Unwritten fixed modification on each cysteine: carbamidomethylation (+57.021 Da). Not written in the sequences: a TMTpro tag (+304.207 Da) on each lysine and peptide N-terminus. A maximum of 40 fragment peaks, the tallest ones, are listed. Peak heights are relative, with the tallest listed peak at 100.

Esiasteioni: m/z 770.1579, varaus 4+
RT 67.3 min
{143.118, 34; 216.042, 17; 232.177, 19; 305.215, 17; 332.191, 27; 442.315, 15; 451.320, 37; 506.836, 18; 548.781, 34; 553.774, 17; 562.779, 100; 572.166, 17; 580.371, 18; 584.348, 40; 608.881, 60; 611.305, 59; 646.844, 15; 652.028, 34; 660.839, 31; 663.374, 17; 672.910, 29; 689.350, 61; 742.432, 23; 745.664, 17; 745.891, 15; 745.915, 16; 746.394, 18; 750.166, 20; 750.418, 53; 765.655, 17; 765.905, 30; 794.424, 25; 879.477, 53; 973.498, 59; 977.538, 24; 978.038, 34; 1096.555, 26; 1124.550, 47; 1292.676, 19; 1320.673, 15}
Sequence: RSDSASSEPVGIY(ph)QGFEKK
Conf.: confident, 99%
Other possibilities: none
Mods: phosphorylation on Y13 | Calculated monoisotopic mass: 3076.6052 Da | Precursor error: -0.9 ppm | Share of listed intensity explained: 74% | Bonds covered: 12 of 18 | Source protein: Protein kinase C delta type (PRKCD, Q05655) | Location: 301-319 | Precursor neutral mass: 3076.602 Da
Fragment ions: 451.320 y1; 442.315 y2++; 506.836 y3++; 580.371 y4++; 608.881 y5++; 672.910 y6++; 794.424 y7++; 879.477 y9++; 977.538 y11++; 652.028 y11+++; 663.374 b3; 332.191 b3++; 1124.550 b8; 562.779 b8++; 611.305 b9++; 1320.673 b10; 660.839 b10++; 689.350 b11++; 745.891 b12++; 553.774 b8-H2O++; 1096.555 a8; 1292.676 a10; 745.664 p-H3PO4++++; 765.655 p-H2O++++; 765.905 p-NH3++++; 216.042 imm. Y(ph); 305.215 cleaved tag; 745.915 p-H3PO4++++ isotope; 746.394 b12++ isotope; 978.038 y11++ isotope

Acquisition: Sample: Homo sapiens. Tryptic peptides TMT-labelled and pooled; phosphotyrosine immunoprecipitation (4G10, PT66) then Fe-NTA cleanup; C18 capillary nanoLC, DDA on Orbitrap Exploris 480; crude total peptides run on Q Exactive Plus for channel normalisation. Conditions of this sample: material: pancreatic cancer cells. The proteins were cleaved with trypsin. Spectra were acquired by HCD fragmentation; the instrument was Orbitrap Exploris 480.